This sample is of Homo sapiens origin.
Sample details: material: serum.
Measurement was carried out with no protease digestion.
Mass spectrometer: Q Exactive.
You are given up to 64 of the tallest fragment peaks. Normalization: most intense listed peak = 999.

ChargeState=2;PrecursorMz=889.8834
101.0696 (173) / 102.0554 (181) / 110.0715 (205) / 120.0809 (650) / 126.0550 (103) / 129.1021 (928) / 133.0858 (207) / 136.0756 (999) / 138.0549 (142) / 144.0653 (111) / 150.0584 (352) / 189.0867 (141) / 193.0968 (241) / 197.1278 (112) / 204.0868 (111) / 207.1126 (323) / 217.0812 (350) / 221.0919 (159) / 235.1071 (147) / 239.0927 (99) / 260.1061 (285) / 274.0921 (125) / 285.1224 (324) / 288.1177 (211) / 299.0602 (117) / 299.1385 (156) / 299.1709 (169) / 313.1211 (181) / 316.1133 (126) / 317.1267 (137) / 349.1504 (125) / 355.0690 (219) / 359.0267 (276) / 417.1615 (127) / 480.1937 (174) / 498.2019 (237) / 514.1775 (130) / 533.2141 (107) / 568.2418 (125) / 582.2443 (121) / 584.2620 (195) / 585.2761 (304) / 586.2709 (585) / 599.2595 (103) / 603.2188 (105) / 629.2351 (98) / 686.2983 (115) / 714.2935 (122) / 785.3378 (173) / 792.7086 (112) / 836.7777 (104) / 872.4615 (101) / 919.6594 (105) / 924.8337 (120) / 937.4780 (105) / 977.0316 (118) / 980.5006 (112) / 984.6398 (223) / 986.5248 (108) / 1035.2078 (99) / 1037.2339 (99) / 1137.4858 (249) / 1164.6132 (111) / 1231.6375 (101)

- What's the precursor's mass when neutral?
  Applying (m/z − 1.00728) × 2 yields 1777.752 Da.

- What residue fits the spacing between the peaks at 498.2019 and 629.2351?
  The gap amounts to 131.0332; the matching residue is methionine (M) at residue mass 131.0405.

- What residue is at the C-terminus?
  M, methionine.

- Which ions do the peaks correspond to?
  y(1) +M (150.0584); y(2) +Y (313.1211); y(4) +QG (498.2019); y(5) +M (629.2351); b(2) +SE (217.0812); b(3) +A (288.1177); b(4) +E (417.1615); b(6) +DA (603.2188); y(4)-H2O (480.1937); b(5)-H2O (514.1775); b(8)-H2O (785.3378); a(2) (189.0867); int AED (316.1133); int MQG (317.1267); int QGY (349.1504); immonium Q (101.0696); immonium E (102.0554); immonium F (120.0809); immonium Y (136.0756)

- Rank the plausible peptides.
  SEAEDASLLSFMQGYM, 0.99

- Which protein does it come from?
  Apolipoprotein C-III (APOC3, P02656), residues 21 to 36.

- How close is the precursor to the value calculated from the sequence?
  By calculation the m/z is 889.8842, which means an error of -0.9 ppm.

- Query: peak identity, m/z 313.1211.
  The annotation at m/z 313.1211 is y(2), which stands for the last 2 residues (YM), charge 1+.

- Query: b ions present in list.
  b2, b3, b4 and b6.